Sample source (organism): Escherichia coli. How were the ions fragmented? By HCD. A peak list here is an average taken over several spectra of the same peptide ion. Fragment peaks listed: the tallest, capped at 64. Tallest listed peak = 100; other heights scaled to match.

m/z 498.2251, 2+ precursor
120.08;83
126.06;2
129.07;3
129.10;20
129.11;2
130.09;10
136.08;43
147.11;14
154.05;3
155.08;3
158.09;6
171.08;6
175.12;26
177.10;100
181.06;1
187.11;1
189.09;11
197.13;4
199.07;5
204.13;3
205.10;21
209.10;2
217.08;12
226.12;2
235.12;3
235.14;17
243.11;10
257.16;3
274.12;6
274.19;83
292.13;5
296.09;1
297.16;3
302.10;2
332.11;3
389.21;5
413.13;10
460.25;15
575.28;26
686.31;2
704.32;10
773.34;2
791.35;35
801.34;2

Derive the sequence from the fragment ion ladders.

The neutral mass calculated from the precursor m/z 498.2251 and charge 2+ is 994.436 Da.

The y-ion series, read from the C-terminus, with a start of 19.018 (water plus a proton):
y1 175.12: +156.10 = R
y2 274.19: +99.07 = V
y3 389.21: +115.02 = D
y4 460.25: +71.04 = A
y5 575.28: +115.03 = D
y6 704.32: +129.04 = E
y7 791.35: +87.03 = S
From the final y ion to the full peptide (MH+): 204.09 = a mass that would fit F + G

b-ion series, N-terminus onward, starting at 1.007 (a proton):
b2 205.10: +204.09 = a mass that would fit F + G
b3 292.13: +87.03 = S

Partial sequence: [204.09]SEDADVR.

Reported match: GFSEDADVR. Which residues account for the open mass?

204.09: GF, 204.090 by calculation
Whole peptide: calculated 994.436 Da, measured 994.436.

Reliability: 0.99
Matched peaks:
- a2, 177.10
- immonium F, 120.08
- y2, 274.19
- y7, 791.35
- y1, 175.12
- y5, 575.28
- b2, 205.10
- y4, 460.25
- internal-SE, 217.08
- internal-SE-28, 189.09
- y6, 704.32
- y1-17, 158.09
- b3-18, 274.12
- internal-SE-18, 199.07
- b3, 292.13
- y3, 389.21
- y2-17, 257.16
- internal-SED, 332.11
- internal-DAD, 302.10
- y7-18, 773.34
- immonium R, 129.11
- y6-18, 686.31